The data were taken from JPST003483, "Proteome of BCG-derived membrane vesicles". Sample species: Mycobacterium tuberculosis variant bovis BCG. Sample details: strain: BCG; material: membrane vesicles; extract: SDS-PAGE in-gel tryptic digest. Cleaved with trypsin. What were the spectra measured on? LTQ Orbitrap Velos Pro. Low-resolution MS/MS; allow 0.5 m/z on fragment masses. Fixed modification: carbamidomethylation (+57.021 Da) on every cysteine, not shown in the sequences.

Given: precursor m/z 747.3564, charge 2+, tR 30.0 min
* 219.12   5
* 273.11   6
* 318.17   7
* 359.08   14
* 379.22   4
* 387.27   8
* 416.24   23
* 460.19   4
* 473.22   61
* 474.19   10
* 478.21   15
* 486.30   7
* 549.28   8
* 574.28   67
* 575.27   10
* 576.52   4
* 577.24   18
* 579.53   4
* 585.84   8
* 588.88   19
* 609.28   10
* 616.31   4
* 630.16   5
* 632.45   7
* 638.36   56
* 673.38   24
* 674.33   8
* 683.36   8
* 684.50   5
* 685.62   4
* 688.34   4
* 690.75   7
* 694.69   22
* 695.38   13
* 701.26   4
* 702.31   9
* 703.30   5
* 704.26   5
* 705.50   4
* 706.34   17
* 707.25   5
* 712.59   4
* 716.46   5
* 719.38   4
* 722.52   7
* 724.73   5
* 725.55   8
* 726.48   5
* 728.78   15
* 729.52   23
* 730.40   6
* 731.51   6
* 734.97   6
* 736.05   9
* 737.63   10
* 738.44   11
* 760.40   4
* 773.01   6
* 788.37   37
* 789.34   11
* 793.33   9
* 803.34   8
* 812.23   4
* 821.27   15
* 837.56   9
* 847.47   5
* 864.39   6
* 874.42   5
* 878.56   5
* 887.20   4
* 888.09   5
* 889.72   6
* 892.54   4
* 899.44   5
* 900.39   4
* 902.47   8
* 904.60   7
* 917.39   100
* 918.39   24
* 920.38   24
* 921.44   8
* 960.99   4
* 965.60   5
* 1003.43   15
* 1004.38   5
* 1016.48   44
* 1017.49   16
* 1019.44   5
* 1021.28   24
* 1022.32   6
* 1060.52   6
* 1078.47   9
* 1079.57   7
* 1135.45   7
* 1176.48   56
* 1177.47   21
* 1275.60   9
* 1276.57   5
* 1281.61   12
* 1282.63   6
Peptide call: FAVCVEDVTGGPRS
Chance of being right: 0.99
Modified residues: only the fixed ones | Formula: C63H100N18O22S | Calculated monoisotopic mass: 1492.6980 Da | Matched intensity: 67% | Taxon: Mycobacterium tuberculosis | Neutral mass: 1492.698 Da | Order not shown by the fragments: F1-A2, P12-S14
Fragment ions: y3 +PRS = 359.08, y4 +G = 416.24, y5 +G = 473.22, y6 +T = 574.28, y7 +V = 673.38, y8 +D = 788.37, y9 +E = 917.39, y10 +V = 1016.48, y11 +C = 1176.48, y11(2+) = 588.88, y12 +V = 1275.60, y12(2+) = 638.36, b2 +FA = 219.12, b3 +V = 318.17, b4 +C = 478.21, b5 +V = 577.24, b6 +E = 706.34, b7 +D = 821.27, b8 +V = 920.38, b10 +TG = 1078.47, b11 +G = 1135.45, y9-H2O = 899.44, b4-H2O = 460.19, b6-H2O = 688.34, b7-H2O = 803.34, b8-H2O = 902.47, b9-H2O = 1003.43, b10-H2O = 1060.52, a5 = 549.28, a7 = 793.33, precursor-H2O(2+) = 738.44, y5 M+1 = 474.19, y6 M+1 = 575.27, y7 M+1 = 674.33, b6 M+1 = 707.25, y8 M+1 = 789.34, y9 M+1 = 918.39, b8 M+1 = 921.44, b9-H2O M+1 = 1004.38, y10 M+1 = 1017.49, b10 M+1 = 1079.57, y11 M+1 = 1177.47, y12 M+1 = 1276.57